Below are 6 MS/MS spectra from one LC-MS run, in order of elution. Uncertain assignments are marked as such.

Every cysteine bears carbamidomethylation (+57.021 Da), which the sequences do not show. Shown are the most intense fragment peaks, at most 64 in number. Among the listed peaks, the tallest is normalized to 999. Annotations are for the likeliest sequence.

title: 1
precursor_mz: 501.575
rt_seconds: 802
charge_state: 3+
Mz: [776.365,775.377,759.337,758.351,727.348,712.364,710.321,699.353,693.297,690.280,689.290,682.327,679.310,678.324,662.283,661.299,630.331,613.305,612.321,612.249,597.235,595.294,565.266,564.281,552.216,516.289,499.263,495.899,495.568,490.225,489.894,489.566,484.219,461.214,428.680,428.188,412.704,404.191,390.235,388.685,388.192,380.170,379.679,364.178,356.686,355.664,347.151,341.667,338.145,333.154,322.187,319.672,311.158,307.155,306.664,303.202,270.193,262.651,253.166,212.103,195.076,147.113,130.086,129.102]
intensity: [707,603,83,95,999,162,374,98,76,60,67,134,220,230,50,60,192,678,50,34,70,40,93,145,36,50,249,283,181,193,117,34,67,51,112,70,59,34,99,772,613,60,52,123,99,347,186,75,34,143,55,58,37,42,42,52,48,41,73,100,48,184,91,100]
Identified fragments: 147.113 -> y1; 303.202 -> y3; 565.266 -> y5; 679.310 -> y6; 776.365 -> y7; 388.685 -> y7^2; 270.193 -> b2; 499.263 -> b4; 613.305 -> b5; 307.155 -> b5^2; 727.348 -> b6; 364.178 -> b6^2; 412.704 -> b7^2; 129.102 -> y1-18; 130.086 -> y1-17; 661.299 -> y6-18; 662.283 -> y6-17; 712.364 -> y7-64; 758.351 -> y7-18; 759.337 -> y7-17; 356.686 -> y7-64^2; 379.679 -> y7-18^2; 380.170 -> y7-17^2; 253.166 -> b2-17; 595.294 -> b5-18; 710.321 -> b6-17; 355.664 -> b6-17^2; 404.191 -> b7-17^2; 461.214 -> b8-17^2; 699.353 -> a6; 495.568 -> parent-18^3; 495.899 -> parent-17^3; 212.103 -> internal-NP
Match: IRNDNNPNM[Oxidation]S[Formyl]GVK
Match probability: 0.85
Runners-up: none of these 0.15

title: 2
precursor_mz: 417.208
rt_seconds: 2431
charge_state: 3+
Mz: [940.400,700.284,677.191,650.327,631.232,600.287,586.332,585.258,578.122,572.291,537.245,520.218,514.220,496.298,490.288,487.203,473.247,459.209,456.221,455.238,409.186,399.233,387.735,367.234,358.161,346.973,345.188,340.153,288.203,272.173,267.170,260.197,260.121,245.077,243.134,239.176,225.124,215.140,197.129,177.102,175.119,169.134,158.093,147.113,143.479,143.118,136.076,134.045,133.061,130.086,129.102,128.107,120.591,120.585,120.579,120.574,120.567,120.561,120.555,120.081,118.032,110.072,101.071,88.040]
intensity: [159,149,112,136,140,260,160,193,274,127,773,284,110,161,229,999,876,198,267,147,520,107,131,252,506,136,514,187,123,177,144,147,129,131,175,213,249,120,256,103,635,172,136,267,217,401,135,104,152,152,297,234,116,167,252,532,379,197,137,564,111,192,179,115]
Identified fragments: 175.119 -> y1; 409.186 -> y3; 537.245 -> y4; 650.327 -> y5; 243.134 -> b2; 358.161 -> b3; 487.203 -> b4; 600.287 -> b5; 158.093 -> y1-17; 345.188 -> y3-64; 473.247 -> y4-64; 520.218 -> y4-17; 260.121 -> y4-18^2; 586.332 -> y5-64; 225.124 -> b2-18; 340.153 -> b3-18; 128.107 -> a1; 215.140 -> a2; 459.209 -> a4; 572.291 -> a5; 88.040 -> imm. D; 101.071 -> imm. Q
Match: [Acetyl]-LSDELLQSM[Oxidation]R
Match probability: 0.90

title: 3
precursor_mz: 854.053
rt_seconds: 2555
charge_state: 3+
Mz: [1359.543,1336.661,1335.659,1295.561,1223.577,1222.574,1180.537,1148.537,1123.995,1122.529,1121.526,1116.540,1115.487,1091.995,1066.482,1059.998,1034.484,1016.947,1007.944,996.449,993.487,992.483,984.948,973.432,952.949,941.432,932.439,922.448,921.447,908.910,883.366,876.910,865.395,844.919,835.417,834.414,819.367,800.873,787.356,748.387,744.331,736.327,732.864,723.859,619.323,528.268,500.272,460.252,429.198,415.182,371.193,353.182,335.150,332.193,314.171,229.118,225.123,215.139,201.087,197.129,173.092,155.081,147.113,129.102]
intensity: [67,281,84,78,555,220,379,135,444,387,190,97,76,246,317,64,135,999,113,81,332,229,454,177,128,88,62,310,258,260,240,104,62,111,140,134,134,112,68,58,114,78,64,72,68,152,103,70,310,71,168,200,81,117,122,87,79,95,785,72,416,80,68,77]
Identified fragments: 147.113 -> y1; 332.193 -> y3; 460.252 -> y4; 883.366 -> y7; 996.449 -> y8; 800.873 -> y13^2; 865.395 -> y14^2; 908.910 -> y15^2; 973.432 -> y16^2; 1016.947 -> y17^2; 1066.482 -> y18^2; 1123.995 -> y19^2; 1180.537 -> y20^2; 787.356 -> y20^3; 201.087 -> b2; 314.171 -> b3; 429.198 -> b4; 528.268 -> b5; 129.102 -> y1-18; 1295.561 -> y11-64; 876.910 -> y15-64^2; 941.432 -> y16-64^2; 984.948 -> y17-64^2; 1007.944 -> y17-18^2; 1034.484 -> y18-64^2; 1091.995 -> y19-64^2; 1115.487 -> y19-17^2; 1148.537 -> y20-64^2; 173.092 -> a2; 500.272 -> a5; 197.129 -> internal-TI-18; 215.139 -> internal-TI; 229.118 -> internal-LD
Match: AELDVSESELKDM[Oxidation]TIMM[Dioxidation]EQGQK
Match probability: 0.50
Runners-up: AELDVSESELKDM[Oxidation]TIM[Dioxidation]MEQGQK 0.35
Too few site-determining ions to place the modification firmly.

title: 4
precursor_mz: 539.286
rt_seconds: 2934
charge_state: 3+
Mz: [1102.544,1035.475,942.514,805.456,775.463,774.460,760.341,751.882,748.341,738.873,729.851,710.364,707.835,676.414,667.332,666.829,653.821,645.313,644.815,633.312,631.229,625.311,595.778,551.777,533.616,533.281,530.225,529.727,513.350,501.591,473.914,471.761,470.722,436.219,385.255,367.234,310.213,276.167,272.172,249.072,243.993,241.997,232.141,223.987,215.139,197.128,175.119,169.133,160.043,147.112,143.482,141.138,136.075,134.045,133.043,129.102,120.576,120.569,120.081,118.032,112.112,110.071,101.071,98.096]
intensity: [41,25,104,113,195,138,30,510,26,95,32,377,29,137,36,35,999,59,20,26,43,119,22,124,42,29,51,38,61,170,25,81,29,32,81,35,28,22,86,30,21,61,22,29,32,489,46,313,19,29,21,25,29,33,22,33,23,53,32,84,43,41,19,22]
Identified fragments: 175.119 -> y1; 272.172 -> y2; 385.255 -> y3; 513.350 -> y4; 676.414 -> y5; 805.456 -> y6; 942.514 -> y7; 471.761 -> y7^2; 1102.544 -> y8; 551.777 -> y8^2; 625.311 -> y9^2; 653.821 -> y10^2; 436.219 -> y10^3; 710.364 -> y11^2; 473.914 -> y11^3; 738.873 -> y12^2; 197.128 -> b2; 310.213 -> b3; 367.234 -> b4; 470.722 -> b8^2; 644.815 -> y10-18^2; 645.313 -> y10-17^2; 112.112 -> a1; 169.133 -> a2; 533.281 -> parent-18^3; 110.071 -> imm. H; 120.081 -> imm. F; 133.043 -> imm. C(cam); 136.075 -> imm. Y; 533.616 -> parent-18^3+i
Match: [Delta:H(2)C(2)]-IGIGFCHEYKLPR
Match probability: 0.65
Runners-up: none of these 0.35

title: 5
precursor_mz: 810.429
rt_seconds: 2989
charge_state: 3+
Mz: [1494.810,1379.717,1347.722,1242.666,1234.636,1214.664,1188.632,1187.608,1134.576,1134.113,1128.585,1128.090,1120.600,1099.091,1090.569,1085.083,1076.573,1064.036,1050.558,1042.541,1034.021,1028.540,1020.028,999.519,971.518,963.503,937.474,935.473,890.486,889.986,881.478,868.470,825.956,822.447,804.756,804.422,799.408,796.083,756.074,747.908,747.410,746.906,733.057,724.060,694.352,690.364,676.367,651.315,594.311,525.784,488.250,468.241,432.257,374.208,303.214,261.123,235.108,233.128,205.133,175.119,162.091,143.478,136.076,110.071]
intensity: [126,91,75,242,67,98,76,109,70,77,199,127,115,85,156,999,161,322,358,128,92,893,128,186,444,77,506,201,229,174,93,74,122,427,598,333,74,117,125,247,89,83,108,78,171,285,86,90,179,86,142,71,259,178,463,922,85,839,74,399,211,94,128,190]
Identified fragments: 175.119 -> y1; 303.214 -> y2; 432.257 -> y3; 694.352 -> y5; 822.447 -> y6; 937.474 -> y7; 1050.558 -> y8; 525.784 -> y8^2; 1187.608 -> y9; 594.311 -> y9^2; 1494.810 -> y12; 747.908 -> y12^2; 825.956 -> y13^2; 889.986 -> y14^2; 971.518 -> y15^2; 1028.540 -> y16^2; 1085.083 -> y17^2; 1120.600 -> y18^2; 261.123 -> b2; 374.208 -> b3; 488.250 -> b4; 651.315 -> b5; 935.473 -> b7; 468.241 -> b7^2; 1242.666 -> b10; 1379.717 -> b11; 690.364 -> b11^2; 746.906 -> b12^2; 804.422 -> b13^2; 868.470 -> b14^2; 999.519 -> b16^2; 1064.036 -> b17^2; 1128.090 -> b18^2; 881.478 -> y14-17^2; 1020.028 -> y16-17^2; 1076.573 -> y17-17^2; 162.091 -> a1; 233.128 -> a2; 1214.664 -> a10; 804.756 -> parent-17^3; 110.071 -> imm. H; 136.076 -> imm. Y; 747.410 -> b12^2+i; 890.486 -> y14^2+i; 1128.585 -> b18^2+i
Match: [Delta:H(2)C(2)]-YALNYQRPPLHIDKFDEKR
Match probability: 0.85
Runners-up: none of these 0.15

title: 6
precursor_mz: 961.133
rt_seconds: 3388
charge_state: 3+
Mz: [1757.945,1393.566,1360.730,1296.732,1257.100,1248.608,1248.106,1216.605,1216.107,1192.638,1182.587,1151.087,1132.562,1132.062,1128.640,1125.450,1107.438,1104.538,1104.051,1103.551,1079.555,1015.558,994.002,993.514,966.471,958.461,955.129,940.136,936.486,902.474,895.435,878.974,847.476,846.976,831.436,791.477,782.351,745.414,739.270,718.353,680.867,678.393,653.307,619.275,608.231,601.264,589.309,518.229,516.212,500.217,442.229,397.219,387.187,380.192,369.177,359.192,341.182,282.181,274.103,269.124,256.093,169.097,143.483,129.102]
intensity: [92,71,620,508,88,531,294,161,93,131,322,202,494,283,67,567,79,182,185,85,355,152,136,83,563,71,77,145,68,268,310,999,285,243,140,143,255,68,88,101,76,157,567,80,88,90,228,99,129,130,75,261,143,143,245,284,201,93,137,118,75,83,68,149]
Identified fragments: 653.307 -> y5; 782.351 -> y6; 895.435 -> y7; 966.471 -> y8; 1079.555 -> y9; 1192.638 -> y10; 1360.730 -> y12; 680.867 -> y12^2; 878.974 -> y16^2; 936.486 -> y17^2; 993.514 -> y18^2; 1103.551 -> y20^2; 1132.062 -> y21^2; 1182.587 -> y22^2; 1248.106 -> y23^2; 274.103 -> b3; 387.187 -> b4; 518.229 -> b5; 619.275 -> b6; 1125.450 -> b11; 1393.566 -> b14; 958.461 -> b19^2; 589.309 -> y5-64; 718.353 -> y6-64; 831.436 -> y7-64; 902.474 -> y8-64; 1015.558 -> y9-64; 1128.640 -> y10-64; 1296.732 -> y12-64; 846.976 -> y16-64^2; 1216.107 -> y23-64^2; 256.093 -> b3-18; 369.177 -> b4-18; 500.217 -> b5-18; 601.264 -> b6-18; 1107.438 -> b11-18; 359.192 -> a4; 955.129 -> parent-18^3; 169.097 -> internal-PA; 269.124 -> internal-PGN; 282.181 -> internal-PAL; 397.219 -> internal-PGNK; 847.476 -> y16-64^2+i; 1104.051 -> y20^2+i; 1132.562 -> y21^2+i; 1216.605 -> y23-64^2+i; 1248.608 -> y23^2+i
Match: TN[Deamidated]GIMTGGYNDPGNKPALIALEPM[Oxidation]YAR
Match probability: 0.95

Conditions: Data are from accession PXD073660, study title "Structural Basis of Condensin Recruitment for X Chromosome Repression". Sample species: Caenorhabditis elegans. Enzyme used for proteolysis: trypsin. Spectra from Orbitrap Ascend.